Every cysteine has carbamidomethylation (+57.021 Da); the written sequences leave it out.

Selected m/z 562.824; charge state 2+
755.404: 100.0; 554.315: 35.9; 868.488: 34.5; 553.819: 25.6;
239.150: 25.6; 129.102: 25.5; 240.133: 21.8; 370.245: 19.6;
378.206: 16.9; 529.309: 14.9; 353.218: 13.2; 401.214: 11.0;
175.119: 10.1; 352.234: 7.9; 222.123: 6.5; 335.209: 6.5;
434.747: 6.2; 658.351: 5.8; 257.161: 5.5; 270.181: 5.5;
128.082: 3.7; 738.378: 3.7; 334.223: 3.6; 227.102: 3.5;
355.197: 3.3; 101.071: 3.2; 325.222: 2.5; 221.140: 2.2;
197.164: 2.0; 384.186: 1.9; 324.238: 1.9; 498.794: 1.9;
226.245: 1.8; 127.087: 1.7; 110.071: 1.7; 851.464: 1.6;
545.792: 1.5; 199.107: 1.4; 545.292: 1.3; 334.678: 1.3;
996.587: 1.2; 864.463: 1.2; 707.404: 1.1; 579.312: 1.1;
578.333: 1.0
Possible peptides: {"QKLPEKPER": "99%"}
Modified residues: none
Elemental formula: C49H85N15O15
Monoisotopic mass: 1123.6350 Da
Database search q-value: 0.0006
Measured neutral mass: 1123.633 Da
Stretches of unproven order: P7-E8
Fragment ions:
* 101.071 = a1
* 175.119 = y1
* 199.107 = PE-CO internal
* 227.102 = PE internal
* 239.150 = b2-H2O
* 240.133 = b2-NH3
* 257.161 = b2
* 352.234 = b3-H2O
* 353.218 = b3-NH3
* 355.197 = PEK internal
* 370.245 = b3
* 378.206 = y6²⁺
* 384.186 = y3-NH3
* 401.214 = y3
* 434.747 = y7²⁺
* 498.794 = y8²⁺
* 529.309 = y4
* 553.819 = prec-H2O²⁺
* 554.315 = prec-NH3²⁺
* 578.333 = b5-H2O
* 579.312 = b5-NH3
* 658.351 = y5
* 707.404 = b6-NH3
* 738.378 = y6-NH3
* 755.404 = y6
* 851.464 = y7-NH3
* 868.488 = y7
* 996.587 = y8

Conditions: Enzymatic digestion was performed using trypsin. These spectra were measured on Orbitrap Exploris 480.